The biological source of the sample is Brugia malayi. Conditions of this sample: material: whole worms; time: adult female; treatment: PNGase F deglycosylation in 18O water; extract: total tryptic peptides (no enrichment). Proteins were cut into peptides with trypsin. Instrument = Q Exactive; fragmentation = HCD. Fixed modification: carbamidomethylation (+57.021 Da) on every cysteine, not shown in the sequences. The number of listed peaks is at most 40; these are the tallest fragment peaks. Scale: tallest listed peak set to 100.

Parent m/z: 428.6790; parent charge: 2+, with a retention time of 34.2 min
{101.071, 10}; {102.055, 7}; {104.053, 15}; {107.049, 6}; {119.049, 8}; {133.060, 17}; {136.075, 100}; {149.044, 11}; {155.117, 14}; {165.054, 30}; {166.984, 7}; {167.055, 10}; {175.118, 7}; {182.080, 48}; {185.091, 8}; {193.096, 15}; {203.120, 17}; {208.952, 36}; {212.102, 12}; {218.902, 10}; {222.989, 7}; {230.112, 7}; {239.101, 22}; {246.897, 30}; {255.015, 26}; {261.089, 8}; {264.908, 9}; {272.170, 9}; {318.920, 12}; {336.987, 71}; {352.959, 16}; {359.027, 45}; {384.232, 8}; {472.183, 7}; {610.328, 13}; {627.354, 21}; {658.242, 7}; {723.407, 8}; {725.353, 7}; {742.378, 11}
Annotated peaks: y1 182.080; y2 239.101; b2 230.112; b2-18 212.102; b4-18 472.183; b6-17 658.242; a1 101.071; Imm-E 102.055; Imm-M 104.053; Imm-Y 136.075
Proposed sequence: QTMEQGY, 85%
Precursor mass error: +0.2 ppm; Explained intensity: 32%; Cleavages seen: 3 of 6; Precursor neutral mass: 855.343 Da